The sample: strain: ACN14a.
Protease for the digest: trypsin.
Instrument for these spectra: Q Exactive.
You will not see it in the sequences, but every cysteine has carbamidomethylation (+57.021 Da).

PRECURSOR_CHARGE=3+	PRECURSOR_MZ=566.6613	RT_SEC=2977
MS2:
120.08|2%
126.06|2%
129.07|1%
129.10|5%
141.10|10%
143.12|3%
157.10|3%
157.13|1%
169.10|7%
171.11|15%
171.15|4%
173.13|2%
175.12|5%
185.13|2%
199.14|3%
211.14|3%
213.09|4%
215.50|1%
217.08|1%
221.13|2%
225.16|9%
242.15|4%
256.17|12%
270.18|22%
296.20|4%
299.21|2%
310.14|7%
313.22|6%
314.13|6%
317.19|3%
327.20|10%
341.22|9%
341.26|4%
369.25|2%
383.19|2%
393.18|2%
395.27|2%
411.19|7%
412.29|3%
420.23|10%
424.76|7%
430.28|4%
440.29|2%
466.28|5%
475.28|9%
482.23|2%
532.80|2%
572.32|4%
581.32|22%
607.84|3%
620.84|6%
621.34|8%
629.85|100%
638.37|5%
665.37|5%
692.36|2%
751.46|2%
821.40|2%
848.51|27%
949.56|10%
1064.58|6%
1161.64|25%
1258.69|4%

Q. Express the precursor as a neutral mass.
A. (m/z − 1.00728) × 3 = 1696.962 Da.

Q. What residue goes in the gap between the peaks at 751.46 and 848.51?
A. Gap 97.05: proline (P), residue mass 97.05.

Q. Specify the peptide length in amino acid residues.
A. It contains 17 residues.

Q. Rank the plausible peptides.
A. {"IGVVAPPDTPLAHLAAR": "99%"}

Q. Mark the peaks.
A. 129.10: int GV-CO, 141.10: int AP-CO, 143.12: a2, 157.10: int GV, 157.13: int LA-CO, 169.10: int AP, 171.11: b2, 171.15: int VV-CO, 175.12: y1, 185.13: int LA, 199.14: int VV, 211.14: int PL, 213.09: int PD, 217.08: int DT, 256.17: int GVV, 270.18: b3, 310.14: int PPD, 314.13: int PDT, 317.19: y3, 327.20: int GVVA, 341.26: a4, 369.25: b4, 411.19: int PPDT, 412.29: a5, 424.76: y8^2+, 430.28: y4, 440.29: b5, 466.28: y9-H2O^2+, 475.28: y9^2+, 532.80: y10^2+, 572.32: y11-H2O^2+, 581.32: y11^2+, 620.84: y12-H2O^2+, 621.34: y6-NH3, 629.85: y12^2+, 638.37: y6, 665.37: y13^2+, 751.46: y7, 848.51: y8, 949.56: y9, 1064.58: y10, 1161.64: y11, 1258.69: y12